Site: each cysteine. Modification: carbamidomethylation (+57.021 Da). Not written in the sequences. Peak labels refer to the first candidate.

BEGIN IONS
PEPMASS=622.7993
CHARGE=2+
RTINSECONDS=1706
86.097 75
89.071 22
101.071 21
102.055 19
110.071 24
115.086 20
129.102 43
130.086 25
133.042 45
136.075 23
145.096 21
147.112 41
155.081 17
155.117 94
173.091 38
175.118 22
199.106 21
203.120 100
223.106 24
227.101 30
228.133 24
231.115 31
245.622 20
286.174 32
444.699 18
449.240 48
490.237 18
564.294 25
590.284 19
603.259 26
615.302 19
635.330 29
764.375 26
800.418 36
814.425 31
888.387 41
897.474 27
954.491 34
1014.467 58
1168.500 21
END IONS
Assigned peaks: immonium E at 102.06, y1-H2O at 129.10, y1-NH3 at 130.09, immonium Y at 136.08, y1 at 147.11, a2 at 203.12, b2 at 231.12, y6 at 564.29, y7 at 635.33, y8 at 764.38, y10 at 1014.47
Suggested sequence: VMSYEASATASK (0.90)
Modifications: none | Formula: C52H85N13O20S | Theoretical neutral mass: 1243.5755 Da | Matched intensity: 32% | Backbone bonds with an ion: 5 of 11 | Protein match: Interferon regulatory factor 2 binding protein 2 (IRF2BP2, A0A671VI52) | Position in protein: 266-277 | Species: Sparus aurata | Neutral mass: 1243.584 Da | Residues whose order the peaks leave open: V1-M2, S3-Y4, S7-S11

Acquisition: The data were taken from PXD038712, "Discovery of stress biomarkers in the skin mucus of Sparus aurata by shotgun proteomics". Derived from Sparus aurata. Recorded for this sample: material: skin mucus; treatment: hypoxia. Proteolysis was carried out with trypsin. Acquisition was done on Q Exactive.